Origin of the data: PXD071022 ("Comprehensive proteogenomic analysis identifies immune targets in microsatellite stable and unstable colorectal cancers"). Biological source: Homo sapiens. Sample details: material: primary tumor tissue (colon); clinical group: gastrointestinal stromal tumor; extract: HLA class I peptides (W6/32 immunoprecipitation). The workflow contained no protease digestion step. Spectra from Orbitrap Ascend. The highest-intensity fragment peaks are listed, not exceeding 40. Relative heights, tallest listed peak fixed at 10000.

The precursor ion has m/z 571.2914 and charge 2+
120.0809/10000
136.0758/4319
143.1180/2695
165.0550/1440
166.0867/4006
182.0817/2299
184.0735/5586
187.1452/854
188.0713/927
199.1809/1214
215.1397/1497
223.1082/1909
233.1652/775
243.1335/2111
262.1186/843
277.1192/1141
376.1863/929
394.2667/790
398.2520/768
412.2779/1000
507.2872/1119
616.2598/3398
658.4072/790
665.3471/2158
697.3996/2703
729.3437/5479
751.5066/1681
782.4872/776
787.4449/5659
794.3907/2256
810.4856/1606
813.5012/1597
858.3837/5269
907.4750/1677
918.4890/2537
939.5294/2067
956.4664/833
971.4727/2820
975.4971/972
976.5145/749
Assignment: GILELM(+15.99)MRY
Probability: 50%
Close rivals: GILELMM(+15.99)RY, probability 45%
Same sequence; the site is what is uncertain.
Protein match: Calcineurin-binding protein cabin-1 (CABIN1, Q9Y6J0)
Marked peaks, assuming the first:
m/z 136.0758: immonium Y
m/z 143.1180: a2+
m/z 182.0817: y1+
m/z 616.2598: y4+
m/z 665.3471: y5-CH4SO+
m/z 729.3437: y5+
m/z 794.3907: y6-CH4SO+
m/z 858.3837: y6+
m/z 907.4750: y7-CH4SO+
m/z 971.4727: y7+